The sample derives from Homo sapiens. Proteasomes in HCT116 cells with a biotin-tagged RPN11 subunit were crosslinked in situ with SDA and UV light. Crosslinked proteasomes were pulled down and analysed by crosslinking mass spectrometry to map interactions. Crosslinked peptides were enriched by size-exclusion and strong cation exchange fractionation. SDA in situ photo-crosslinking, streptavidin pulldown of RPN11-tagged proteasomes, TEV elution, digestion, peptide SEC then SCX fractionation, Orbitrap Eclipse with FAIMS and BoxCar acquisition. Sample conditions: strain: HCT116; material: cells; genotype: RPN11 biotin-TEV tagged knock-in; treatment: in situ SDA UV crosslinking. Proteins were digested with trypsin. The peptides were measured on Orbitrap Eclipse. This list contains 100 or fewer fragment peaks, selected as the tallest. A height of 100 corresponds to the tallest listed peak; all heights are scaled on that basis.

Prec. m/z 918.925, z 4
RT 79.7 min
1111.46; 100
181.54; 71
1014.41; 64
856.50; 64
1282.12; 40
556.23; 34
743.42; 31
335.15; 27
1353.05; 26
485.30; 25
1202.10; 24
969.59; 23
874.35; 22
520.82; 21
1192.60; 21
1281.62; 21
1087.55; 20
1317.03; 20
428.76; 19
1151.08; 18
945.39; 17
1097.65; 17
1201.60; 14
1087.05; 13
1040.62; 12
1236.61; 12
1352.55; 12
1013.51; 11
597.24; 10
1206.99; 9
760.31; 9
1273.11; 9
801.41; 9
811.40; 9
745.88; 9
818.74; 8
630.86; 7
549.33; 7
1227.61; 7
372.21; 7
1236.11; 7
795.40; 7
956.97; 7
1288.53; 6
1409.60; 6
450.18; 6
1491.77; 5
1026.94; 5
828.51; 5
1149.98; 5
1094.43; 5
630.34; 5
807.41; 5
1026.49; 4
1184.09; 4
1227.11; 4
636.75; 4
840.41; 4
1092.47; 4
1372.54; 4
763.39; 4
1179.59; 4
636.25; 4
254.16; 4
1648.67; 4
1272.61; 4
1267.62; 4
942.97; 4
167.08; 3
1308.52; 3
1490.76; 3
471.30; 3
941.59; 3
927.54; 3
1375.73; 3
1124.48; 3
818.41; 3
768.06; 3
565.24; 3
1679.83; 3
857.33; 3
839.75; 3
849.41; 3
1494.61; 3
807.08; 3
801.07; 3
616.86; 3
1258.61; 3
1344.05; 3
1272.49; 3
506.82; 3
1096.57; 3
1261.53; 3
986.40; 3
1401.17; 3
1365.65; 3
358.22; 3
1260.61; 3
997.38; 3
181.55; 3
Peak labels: 167.08 -> int PS[Dehydrated] | 254.16 -> b2 | 335.15 -> y2 | 372.21 -> b7++ | 428.76 -> b8++ | 450.18 -> y3 | 485.30 -> b9++ | 520.82 -> b10++ | 549.33 -> b11++ | 556.23 -> y9++ | 597.24 -> y4 | 630.34 -> b6 | 630.86 -> b12++ | 636.25 -> y10++ | 636.75 -> y10++ M+1 | 743.42 -> b7 | 745.88 -> b14++ | 760.31 -> y5 | 801.41 -> b22+++ | 811.40 -> b15++ | 828.51 -> a8 | 856.50 -> b8 | 857.33 -> y6-NH3 | 874.35 -> y6 | 941.59 -> a9 | 945.39 -> y7 | 956.97 -> b18++ | 969.59 -> b9 | 997.38 -> y8-NH3 | 1013.51 -> b19++ | 1014.41 -> y8 | 1040.62 -> b10 | 1087.05 -> b20++ | 1087.55 -> b20++ M+1 | 1094.43 -> y9-NH3 | 1097.65 -> b11 | 1111.46 -> y9 | 1151.08 -> b21++ | 1192.60 -> b22-H2O++ | 1201.60 -> b22++ | 1202.10 -> b22++ M+1 | 1206.99 -> y20++ | 1272.61 -> b23-H2O++ | 1273.11 -> b23-NH3++ | 1281.62 -> b23++ | 1282.12 -> b23++ M+1 | 1288.53 -> y21++ | 1308.52 -> y22-NH3++ | 1317.03 -> y22++ | 1344.05 -> y23-NH3++ | 1352.55 -> y23++ | 1353.05 -> y23++ M+1 | 1372.54 -> y11 | 1375.73 -> b13 | 1490.76 -> b14 | 1491.77 -> b14 M+1
Ranked matches:
1) RPYGVGLLIAGYDDMGPHIFQTC[Carbamidomethyl]PS[Dehydrated]ANYFDC[Carbamidomethyl]R | probable
Molecular formula: C164H238N44O47S3; Monoisotopic mass: 3671.6748 Da; Matched intensity: 79%; Protein match: Proteasome subunit alpha type-1 (PSMA1, P25786)